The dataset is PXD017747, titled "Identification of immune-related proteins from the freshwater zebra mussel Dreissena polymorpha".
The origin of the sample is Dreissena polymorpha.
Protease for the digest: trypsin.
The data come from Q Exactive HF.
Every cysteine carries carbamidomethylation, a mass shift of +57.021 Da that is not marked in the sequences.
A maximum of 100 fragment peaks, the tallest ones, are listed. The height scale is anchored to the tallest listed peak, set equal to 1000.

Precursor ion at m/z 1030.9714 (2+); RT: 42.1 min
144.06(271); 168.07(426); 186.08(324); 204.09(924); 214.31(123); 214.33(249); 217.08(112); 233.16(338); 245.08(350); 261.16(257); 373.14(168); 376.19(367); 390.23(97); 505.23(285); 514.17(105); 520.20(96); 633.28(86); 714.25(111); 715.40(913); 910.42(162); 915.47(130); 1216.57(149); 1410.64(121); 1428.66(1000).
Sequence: FLDEQPDADDAEPEVKDK, probability 90%
Chemical formula: C88H133N21O36; Theoretical neutral mass: 2059.9222 Da; Intensity explained: 61%; Cleavages seen: 8 of 17; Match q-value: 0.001
Peak assignments: 217.08 internal DE-28, 233.16 a(2), 245.08 internal DE, 261.16 b(2), 373.14 internal DEQ, 376.19 b(3), 390.23 y(3), 505.23 b(4), 633.28 b(5), 715.40 y(6), 915.47 y(8), 1216.57 y(11), 1410.64 y(13)-18, 1428.66 y(13)